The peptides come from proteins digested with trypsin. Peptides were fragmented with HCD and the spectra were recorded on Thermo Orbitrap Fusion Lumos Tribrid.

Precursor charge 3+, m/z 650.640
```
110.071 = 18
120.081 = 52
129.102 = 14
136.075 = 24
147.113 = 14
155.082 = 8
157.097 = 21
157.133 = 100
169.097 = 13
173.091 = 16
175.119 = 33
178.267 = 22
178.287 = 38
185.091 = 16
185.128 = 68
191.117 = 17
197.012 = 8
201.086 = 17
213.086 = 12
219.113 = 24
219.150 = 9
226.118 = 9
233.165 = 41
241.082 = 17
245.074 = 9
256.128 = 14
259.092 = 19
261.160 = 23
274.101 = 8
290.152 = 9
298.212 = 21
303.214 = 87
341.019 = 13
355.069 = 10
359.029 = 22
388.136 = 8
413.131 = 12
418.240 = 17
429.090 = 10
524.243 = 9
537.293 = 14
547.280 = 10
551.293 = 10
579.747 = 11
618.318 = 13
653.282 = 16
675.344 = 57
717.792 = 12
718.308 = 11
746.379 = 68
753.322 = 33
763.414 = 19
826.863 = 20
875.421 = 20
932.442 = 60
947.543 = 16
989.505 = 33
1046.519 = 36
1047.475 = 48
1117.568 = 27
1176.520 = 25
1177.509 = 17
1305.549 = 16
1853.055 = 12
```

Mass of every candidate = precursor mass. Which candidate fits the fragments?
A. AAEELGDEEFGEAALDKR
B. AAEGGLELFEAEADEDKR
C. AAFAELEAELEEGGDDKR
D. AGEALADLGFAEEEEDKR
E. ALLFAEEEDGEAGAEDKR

Answer: E

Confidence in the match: secure, 99%
Annotated peaks: y1 = 175.119, y2 = 303.214, y3 = 418.240, y4 = 547.280, y5 = 618.318, y6 = 675.344, y7 = 746.379, y8 = 875.421, y9 = 932.442, y10 = 1047.475, y10^2 = 524.243, y11 = 1176.520, y12 = 1305.549, y12^2 = 653.282, y13^2 = 717.792, y14^2 = 753.322, y15^2 = 826.863, b2 = 185.128, b3 = 298.212, y11-H2O^2 = 579.747, a2 = 157.133, int. AE-CO = 173.091, int. FA-CO = 191.117, int. AE = 201.086, int. FA = 219.113, int. LF-CO = 233.165, int. EE-H2O = 241.082, int. ED = 245.074, int. EE = 259.092, int. LF = 261.160, int. EEE = 388.136, imm F = 120.081